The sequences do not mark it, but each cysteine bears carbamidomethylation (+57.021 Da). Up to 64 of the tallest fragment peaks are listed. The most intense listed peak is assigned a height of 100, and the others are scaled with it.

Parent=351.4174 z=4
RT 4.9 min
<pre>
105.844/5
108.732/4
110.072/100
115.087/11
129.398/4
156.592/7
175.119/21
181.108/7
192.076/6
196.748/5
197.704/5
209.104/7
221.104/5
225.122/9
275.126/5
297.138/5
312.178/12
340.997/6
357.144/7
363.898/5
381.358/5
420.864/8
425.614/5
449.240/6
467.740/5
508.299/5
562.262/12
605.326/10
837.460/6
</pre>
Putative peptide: AAHHDEHGVHHR
P(correct): 0.99
Competing matches: nothing close
Modified residues: none
Chemical formula: C58H83N25O17
Mass error: +0.4 ppm
Bonds covered: 7 of 11
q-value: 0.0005
Interpreted peaks:
110.07 imm(H)
115.09 a(2)
156.59 y(2)++
175.12 y(1)
209.10 b(4)++
225.12 y(3)++
275.13 internal HH
312.18 y(2)
420.86 y(10)+++
449.24 y(3)
562.26 y(9)++
605.33 y(5)

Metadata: Digestion protease: trypsin. Fragmentation type: HCD.